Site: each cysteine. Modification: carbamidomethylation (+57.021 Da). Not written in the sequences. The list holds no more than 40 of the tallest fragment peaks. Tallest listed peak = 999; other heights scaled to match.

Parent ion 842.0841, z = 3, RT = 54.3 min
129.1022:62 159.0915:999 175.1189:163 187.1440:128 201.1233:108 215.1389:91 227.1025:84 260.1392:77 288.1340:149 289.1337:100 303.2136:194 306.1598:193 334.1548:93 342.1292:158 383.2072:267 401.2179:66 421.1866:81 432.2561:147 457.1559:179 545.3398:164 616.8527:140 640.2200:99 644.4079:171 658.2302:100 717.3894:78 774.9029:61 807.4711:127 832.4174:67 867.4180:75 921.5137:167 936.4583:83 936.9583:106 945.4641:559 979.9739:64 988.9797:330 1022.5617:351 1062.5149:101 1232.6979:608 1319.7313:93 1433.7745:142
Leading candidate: LTWFSPEDDGGSPITNYVIEKR, probability 99%
PTMs: none
Molecular formula: C114H170N28O37
Calculated mass: 2523.2282 Da
Precursor error: +0.9 ppm
From protein: Titin (TTN, Q8WZ42)
Residues: 17562-17583
Neutral mass: 2523.230 Da
Annotated peaks: 175.1189 = y1 +R, 303.2136 = y2 +K, 432.2561 = y3 +E, 545.3398 = y4 +I, 644.4079 = y5 +V, 807.4711 = y6 +Y, 921.5137 = y7 +N, 1022.5617 = y8 +T, 1232.6979 = y10 +PI, 616.8527 = y10^2, 1319.7313 = y11 +S, 1433.7745 = y13 +GG, 717.3894 = y13^2, 774.9029 = y14^2 +D, 832.4174 = y15^2 +D, 945.4641 = y17^2 +PE, 988.9797 = y18^2 +S, 1062.5149 = y19^2 +F, 215.1389 = b2 +LT, 401.2179 = b3 +W, 936.4583 = y17-18^2, 936.9583 = y17-17^2, 979.9739 = y18-18^2, 383.2072 = b3-18, 187.1440 = a2, 227.1025 = internal PE, 260.1392 = internal TW-28, 288.1340 = internal TW, 306.1598 = internal WF-28, 334.1548 = internal WF, 342.1292 = internal PED, 421.1866 = internal WFS, 457.1559 = internal PEDD, 159.0915 = imm(W)

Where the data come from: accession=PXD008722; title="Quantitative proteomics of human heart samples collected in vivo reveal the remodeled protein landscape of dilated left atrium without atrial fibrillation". The analysed material came from Homo sapiens. Experimental condition: material: right atrium biopsy; clinical group: mitral valve regurgitation; fraction: 4. Peptides were produced with trypsin as the protease. These are HCD spectra acquired on Q Exactive.